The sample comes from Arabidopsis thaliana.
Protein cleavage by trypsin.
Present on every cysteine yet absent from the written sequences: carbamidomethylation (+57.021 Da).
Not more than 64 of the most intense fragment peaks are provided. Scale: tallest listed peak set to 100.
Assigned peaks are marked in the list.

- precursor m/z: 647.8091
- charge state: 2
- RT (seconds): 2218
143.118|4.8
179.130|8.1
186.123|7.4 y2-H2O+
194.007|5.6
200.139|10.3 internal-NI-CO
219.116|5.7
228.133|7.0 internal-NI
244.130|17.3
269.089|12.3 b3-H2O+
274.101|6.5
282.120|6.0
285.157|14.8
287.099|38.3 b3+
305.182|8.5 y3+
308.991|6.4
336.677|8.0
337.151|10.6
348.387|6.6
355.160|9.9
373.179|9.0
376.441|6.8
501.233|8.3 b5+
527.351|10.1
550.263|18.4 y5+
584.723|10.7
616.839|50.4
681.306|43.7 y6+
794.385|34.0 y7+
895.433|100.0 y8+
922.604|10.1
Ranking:
1) GDNITLMMNTGK - 99%
Molecular formula: C52H91N15O19S2
Calculated mass: 1293.6057 Da
Precursor mass error: -1.6 ppm
Bond coverage: 6 of 11
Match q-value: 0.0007
Source protein: Small nuclear ribonucleoprotein E (PCP, Q9ZV45)
Residues: 77-88